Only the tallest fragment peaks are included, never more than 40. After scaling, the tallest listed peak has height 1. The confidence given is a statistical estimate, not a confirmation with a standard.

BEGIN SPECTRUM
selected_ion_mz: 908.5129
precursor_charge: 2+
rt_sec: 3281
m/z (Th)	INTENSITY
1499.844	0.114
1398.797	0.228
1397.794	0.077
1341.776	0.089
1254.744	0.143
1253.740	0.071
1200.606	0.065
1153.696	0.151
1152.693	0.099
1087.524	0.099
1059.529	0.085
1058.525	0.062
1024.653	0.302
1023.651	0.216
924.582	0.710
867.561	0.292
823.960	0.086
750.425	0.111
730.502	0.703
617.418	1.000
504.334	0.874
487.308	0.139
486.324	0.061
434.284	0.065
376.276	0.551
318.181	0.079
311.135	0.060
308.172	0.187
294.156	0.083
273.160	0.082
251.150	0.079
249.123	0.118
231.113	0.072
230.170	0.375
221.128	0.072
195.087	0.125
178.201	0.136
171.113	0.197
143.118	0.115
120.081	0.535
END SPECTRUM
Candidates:
1. VAFTGSTEVGHLIQK[TMT6plex] (very high)
Modifications: a TMT 6/10/11-plex tag on K15; Calculated monoisotopic mass: 1815.0093 Da; Error: +1.1 ppm; Share of listed intensity explained: 78%; Protein match: Aldehyde dehydrogenase X, mitochondrial (Aldh1b1, Q9CZS1); Protein positions: 260-274; Taxon: Mus musculus; Neutral mass: 1815.011 Da; Residues whose order the peaks leave open: V1-A2, G5-S6
Annotated peaks:
- imm. F, 120.081
- a2, 143.118
- b2, 171.113
- internal GH, 195.087
- internal FT-CO, 221.128
- whole tag, 230.170
- internal FT-H2O, 231.113
- internal FT, 249.123
- internal HL, 251.150
- internal VGH, 294.156
- internal GHL, 308.172
- b3, 318.181
- y1, 376.276
- y2-H2O, 486.324
- y2-NH3, 487.308
- y2, 504.334
- y3, 617.418
- y4, 730.502
- y5, 867.561
- y6, 924.582
- y7, 1023.651
- y8, 1152.693
- y9, 1253.740
- y11, 1397.794

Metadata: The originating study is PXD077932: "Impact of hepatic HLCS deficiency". Organism: Mus musculus. Sample conditions: run type: fraction series; material: liver; genotype: Hlcs floxed; time: 24 h fasted; tmt mix: eGFP-injected control and iCre-injected Hlcs liver knockout; fraction: 3. Protein digestion was performed with trypsin. Instrument: Orbitrap Fusion Lumos (fragmentation by HCD).